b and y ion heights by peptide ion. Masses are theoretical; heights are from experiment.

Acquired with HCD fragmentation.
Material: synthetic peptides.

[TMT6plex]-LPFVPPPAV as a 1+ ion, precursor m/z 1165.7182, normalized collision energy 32
286.1761	13	y3+
343.2543	60	b1+
383.2289	46	y4+
440.3070	5	b2+
480.2816	85	y5+
579.3501	1	y6+
587.3754	61	b3+
686.4438	100	b4+
783.4966	4	b5+
823.4713	1	y8+

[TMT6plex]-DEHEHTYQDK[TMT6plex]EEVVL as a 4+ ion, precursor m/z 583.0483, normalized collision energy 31
132.1019	10	y1+
231.1703	11	y2+
345.1971	2	b1+
423.8614	2	b8+++
439.2037	7	b5++
462.2037	3	b9+++
489.7276	7	b6++
571.2592	4	b7++
581.2897	17	b10+++
624.3039	23	b11+++
635.2885	4	b8++
667.3181	100	b12+++
692.8020	4	b9++
700.3409	68	b13+++
733.3637	13	b14+++
740.3412	3	b4+

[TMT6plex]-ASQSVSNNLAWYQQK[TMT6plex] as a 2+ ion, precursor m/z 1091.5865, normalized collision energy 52
301.2073	100	b1+
376.2757	23	y1+
388.2393	81	b2+
504.3343	9	y2+
516.2979	76	b3+
603.3300	68	b4+
632.3929	3	y3+
702.3984	16	b5+
789.4304	9	b6+
790.4252	2	y11++
795.4562	2	y4+
903.4733	9	b7+
1017.5162	8	b8+
1130.6003	1	b9+

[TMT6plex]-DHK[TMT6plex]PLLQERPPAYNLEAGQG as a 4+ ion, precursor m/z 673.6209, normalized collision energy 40
204.0979	14	y2+
261.1194	6	y3+
332.1565	3	y4+
345.1971	61	b1+
350.5551	2	b5+++
388.2498	2	b6+++
420.2606	70	b3++
430.9360	1	b7+++
468.7870	5	b4++
482.2561	15	b2+
525.3290	19	b5++
525.9839	8	b9+++
558.3348	3	b10+++
581.8711	15	b6++
590.6857	2	b11+++
614.3647	32	b12+++
645.9003	7	b7++
668.7192	39	b13+++
706.7335	100	b14+++
710.4216	9	b8++
744.4282	14	b15+++
787.4424	16	b16+++
788.4722	8	b9++
811.1215	3	b17+++
839.5140	10	b3+
921.0435	7	b12++
1002.5752	10	b13++
1059.5967	26	b14++
1116.1387	2	b15++

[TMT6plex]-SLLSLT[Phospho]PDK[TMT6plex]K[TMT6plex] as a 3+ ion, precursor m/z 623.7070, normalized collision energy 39
317.2022	18	b1+
367.2704	53	y2++
376.2757	19	y1+
424.7839	3	y3++
430.2863	27	b2+
473.3103	100	y4++
543.3704	21	b3+
630.4024	21	b4+
733.5336	4	y2+
743.4865	5	b5+
945.6133	6	y4+

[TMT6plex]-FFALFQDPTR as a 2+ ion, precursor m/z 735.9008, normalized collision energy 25
175.1190	5	y1+
373.2194	100	y3+
377.2386	9	b1+
488.2463	1	y4+
524.3070	3	b2+
595.3442	5	b3+
708.4282	7	b4+
763.3734	3	y6+
855.4966	4	b5+
876.4574	2	y7+
947.4945	2	y8+
983.5552	2	b6+
1094.5629	4	y9+
1098.5822	38	b7+